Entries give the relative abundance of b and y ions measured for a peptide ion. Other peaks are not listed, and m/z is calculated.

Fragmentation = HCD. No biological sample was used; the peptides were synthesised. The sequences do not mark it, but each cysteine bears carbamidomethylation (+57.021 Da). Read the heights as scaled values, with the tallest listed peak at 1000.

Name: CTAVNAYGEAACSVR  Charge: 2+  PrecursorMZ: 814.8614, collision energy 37
[175.119,360] <y1>
[262.086,460] <b2>
[274.187,40] <y2>
[333.123,860] <b3>
[361.219,50] <y3>
[432.191,50] <b4>
[521.250,150] <y4>
[592.287,170] <y5>
[663.324,450] <y6>
[792.367,50] <y7>
[849.388,770] <y8>
[1012.452,950] <y9>
[1083.489,490] <y10>
[1197.532,1000] <y11>
[1296.600,340] <y12>
[1367.637,220] <y13>

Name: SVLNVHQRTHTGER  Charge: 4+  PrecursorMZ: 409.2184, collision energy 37
[175.119,520] <y1>
[187.108,230] <b2>
[300.148,30] <y5++>
[304.162,20] <y2>
[350.672,20] <y6++>
[361.183,170] <y3>
[374.523,360] <y9+++>
[407.546,70] <y10+++>
[428.723,140] <y7++>
[445.561,70] <y11+++>
[462.231,330] <y4>
[483.255,60] <y12+++>
[492.752,610] <y8++>
[561.282,1000] <y9++>
[599.290,160] <y5>
[610.816,490] <y10++>
[667.837,560] <y11++>
[700.337,180] <y6>
[724.379,40] <y12++>
[856.438,10] <y7>

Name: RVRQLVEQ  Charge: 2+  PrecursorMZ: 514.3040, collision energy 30
[147.076,220] <y1>
[256.177,10] <b2>
[270.672,30] <b4++>
[276.119,100] <y2>
[327.214,50] <b5++>
[375.187,30] <y3>
[376.748,140] <b6++>
[412.278,60] <b3>
[441.269,1000] <b7++>
[616.330,30] <y5>
[772.431,20] <y6>
[871.500,50] <y7>

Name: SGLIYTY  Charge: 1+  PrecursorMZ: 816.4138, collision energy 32
[145.061,30] <b2>
[182.081,70] <y1>
[258.145,1000] <b3>
[283.129,200] <y2>
[371.229,240] <b4>
[446.192,40] <y3>
[534.292,50] <b5>
[635.340,20] <b6>

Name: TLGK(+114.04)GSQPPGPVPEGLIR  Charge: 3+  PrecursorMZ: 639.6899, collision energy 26
[215.139,80] <b2>
[342.706,130] <y6++>
[393.709,20] <b7++>
[440.766,30] <y8++>
[442.235,40] <b8++>
[458.309,20] <y4>
[490.762,10] <b9++>
[514.298,20] <b4>
[517.803,50] <y10++>
[519.272,20] <b10++>
[566.330,1000] <y11++>
[567.799,20] <b11++>
[571.320,10] <b5>
[587.351,10] <y5>
[617.333,30] <b12++>
[658.352,10] <b6>
[684.404,380] <y6>
[702.386,10] <y14++>
[783.472,20] <y7>
[786.410,270] <b7>
[851.965,230] <y16++>
[880.525,100] <y8>
[883.463,20] <b8>
[937.547,100] <y9>
[1034.599,190] <y10>
[1037.537,40] <b10>
[1131.652,80] <y11>
[1233.659,20] <b12>

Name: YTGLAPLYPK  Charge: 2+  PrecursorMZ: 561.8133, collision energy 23
[244.166,160] <y2>
[265.118,500] <b2>
[322.140,80] <b3>
[407.229,170] <y3>
[435.224,90] <b4>
[480.282,60] <y9++>
[506.261,90] <b5>
[617.366,350] <y5>
[688.403,390] <y6>
[716.398,20] <b7>
[801.487,80] <y7>
[858.508,1000] <y8>
[879.461,70] <b8>
[959.556,180] <y9>

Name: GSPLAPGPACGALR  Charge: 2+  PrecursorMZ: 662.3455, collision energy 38
[175.119,70] <y1>
[242.114,50] <b3>
[355.198,60] <b4>
[372.695,70] <y7++>
[401.205,30] <y8++>
[416.262,40] <y4>
[426.235,60] <b5>
[449.732,130] <y9++>
[485.250,20] <y10++>
[576.292,50] <y5>
[647.329,40] <y6>
[744.382,70] <y7>
[801.404,150] <y8>
[898.456,1000] <y9>
[969.493,140] <y10>
[1082.578,30] <y11>

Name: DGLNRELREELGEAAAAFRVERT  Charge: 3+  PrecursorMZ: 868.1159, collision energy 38
[120.066,200] <y1>
[173.056,100] <b2>
[276.167,800] <y2>
[286.140,250] <b3>
[400.183,100] <b4>
[405.209,100] <y3>
[477.759,300] <b8++>
[504.278,250] <y4>
[546.301,700] <y10++>
[556.284,250] <b5>
[606.802,800] <b10++>
[639.333,100] <y12++>
[685.326,550] <b6>
[691.855,150] <b12++>
[695.875,250] <y13++>
[756.376,1000] <b13++>
[760.397,150] <y14++>
[791.895,200] <b14++>
[798.410,250] <b7>
[824.918,150] <y15++>
[827.413,400] <b15++>
[898.450,500] <b17++>
[959.511,150] <y17++>
[971.984,350] <b18++>
[1020.559,200] <y9>
[1091.596,200] <y10>
[1164.091,200] <b21++>

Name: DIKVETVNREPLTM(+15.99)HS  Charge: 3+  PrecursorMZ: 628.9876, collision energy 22
[106.050,94] <y1>
[229.118,141] <b2>
[243.109,172] <y2>
[357.213,78] <b3>
[390.144,62] <y3>
[456.282,172] <b4>
[491.192,47] <y4>
[528.296,47] <b9++>
[550.761,47] <y9++>
[585.324,172] <b5>
[592.817,109] <b10++>
[650.819,141] <y11++>
[701.329,62] <y6>
[715.341,531] <y12++>
[748.409,47] <b13++>
[764.875,1000] <y13++>
[821.927,141] <b14++>
[828.922,437] <y14++>

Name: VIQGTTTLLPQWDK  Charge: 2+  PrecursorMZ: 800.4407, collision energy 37
[147.113,60] <y1>
[213.160,100] <b2>
[262.140,90] <y2>
[341.218,40] <b3>
[398.240,20] <b4>
[448.219,370] <y3>
[576.278,60] <y4>
[673.330,1000] <y5>
[786.414,160] <y6>
[899.499,50] <y7>
[1000.546,50] <y8>
[1101.594,50] <y9>
[1202.642,20] <y10>
[1259.663,50] <y11>

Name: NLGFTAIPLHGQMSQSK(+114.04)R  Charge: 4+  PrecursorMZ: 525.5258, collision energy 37
[175.119,290] <y1>
[228.134,500] <b2>
[285.156,120] <b3>
[417.257,50] <y2>
[429.219,70] <y10+++>
[504.289,360] <y3>
[533.272,160] <b5>
[586.783,900] <y9++>
[604.309,40] <b6>
[632.347,200] <y4>
[643.325,140] <y10++>
[691.852,1000] <y11++>
[717.393,40] <b7>
[719.379,350] <y5>
[748.394,140] <y12++>
[834.436,70] <y14++>
[850.420,260] <y6>
[978.479,210] <y7>
[1035.500,820] <y8>
[1172.559,220] <y9>
[1285.643,70] <y10>
[1382.696,140] <y11>

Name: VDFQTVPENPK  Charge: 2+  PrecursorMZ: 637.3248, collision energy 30
[147.113,10] <y1>
[215.103,120] <b2>
[244.166,100] <y2>
[292.656,40] <y5++>
[358.208,90] <y3>
[362.171,60] <b3>
[487.251,20] <y4>
[490.230,30] <b4>
[530.277,20] <y9++>
[584.304,1000] <y5>
[591.277,40] <b5>
[683.372,230] <y6>
[784.420,480] <y7>
[912.479,110] <y8>
[1059.547,50] <y9>
[1174.574,50] <y10>

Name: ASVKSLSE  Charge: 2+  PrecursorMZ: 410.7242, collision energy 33
[148.060,1000] <y1>
[159.076,360] <b2>
[235.092,650] <y2>
[258.145,60] <b3>
[348.177,30] <y3>
[386.240,60] <b4>
[435.209,30] <y4>
[473.272,150] <b5>
[563.304,540] <y5>
[586.356,110] <b6>
[662.372,290] <y6>
[749.404,170] <y7>

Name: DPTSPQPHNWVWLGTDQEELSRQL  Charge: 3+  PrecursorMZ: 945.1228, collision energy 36
[132.102,100] <y1>
[213.087,540] <b2>
[260.160,70] <y2>
[314.135,460] <b3>
[401.167,320] <b4>
[416.262,250] <y3>
[487.720,170] <b9++>
[503.294,710] <y4>
[580.760,280] <b10++>
[616.378,480] <y5>
[626.278,180] <b6>
[630.294,210] <b11++>
[638.312,50] <y11++>
[723.331,220] <b7>
[745.420,610] <y6>
[779.875,90] <b13++>
[837.428,60] <y14++>
[860.390,180] <b8>
[874.463,570] <y7>
[974.433,190] <b9>
[1002.521,630] <y8>
[1104.545,70] <y18++>
[1117.548,370] <y9>
[1160.512,190] <b10>
[1218.596,250] <y10>
[1259.580,450] <b11>
[1275.618,1000] <y11>
[1388.702,250] <y12>
[1445.660,70] <b12>
[1574.781,90] <y13>